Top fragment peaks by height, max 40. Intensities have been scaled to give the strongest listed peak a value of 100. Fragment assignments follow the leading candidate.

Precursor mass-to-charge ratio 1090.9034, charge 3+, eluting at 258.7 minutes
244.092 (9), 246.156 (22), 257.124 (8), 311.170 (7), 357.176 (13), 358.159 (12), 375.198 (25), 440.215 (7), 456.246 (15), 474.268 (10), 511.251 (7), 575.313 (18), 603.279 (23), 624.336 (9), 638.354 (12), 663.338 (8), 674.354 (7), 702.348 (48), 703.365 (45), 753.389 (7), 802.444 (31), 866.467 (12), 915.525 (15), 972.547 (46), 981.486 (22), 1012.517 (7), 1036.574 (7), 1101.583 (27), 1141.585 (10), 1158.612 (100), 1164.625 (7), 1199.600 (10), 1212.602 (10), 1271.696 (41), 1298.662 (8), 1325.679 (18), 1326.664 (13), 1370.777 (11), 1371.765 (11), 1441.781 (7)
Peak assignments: b3 at 244.092 | y2 at 246.156 | VPN internal at 311.170 | b4 at 357.176 | LED internal at 358.159 | y3 at 375.198 | PNVE internal at 440.215 | b5 at 456.246 | y4 at 474.268 | PNVEA internal at 511.251 | y5 at 575.313 | b6 at 603.279 | PNVEAI internal at 624.336 | b7-CH4SO at 638.354 | a7 at 674.354 | b7 at 702.348 | y6 at 703.365 | y7 at 802.444 | y8 at 915.525 | y9 at 972.547 | b10 at 1012.517 | y10 at 1101.583 | y11-NH3 at 1141.585 | y11 at 1158.612 | b12 at 1212.602 | y12 at 1271.696 | b13 at 1325.679 | y13 at 1370.777 | y14 at 1441.781
Sequences that fit:
1. GGELVM[+15.9949]VPNVEAILEDFAVLGEGLVQTVEAR [very strong, 99%]
Mods: oxidation on M6; Precursor error: +0.9 ppm; Source protein: Nucleolar protein 6 (NOL6, Q9H6R4); Observed mass: 3269.688 Da; Order not shown by the fragments: G1-E3, P8-V10, E11-A12, L14-F17, A30-R31

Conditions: The sample analysed here came from Homo sapiens. For digestion, trypsin was used. The spectra were recorded with HCD fragmentation.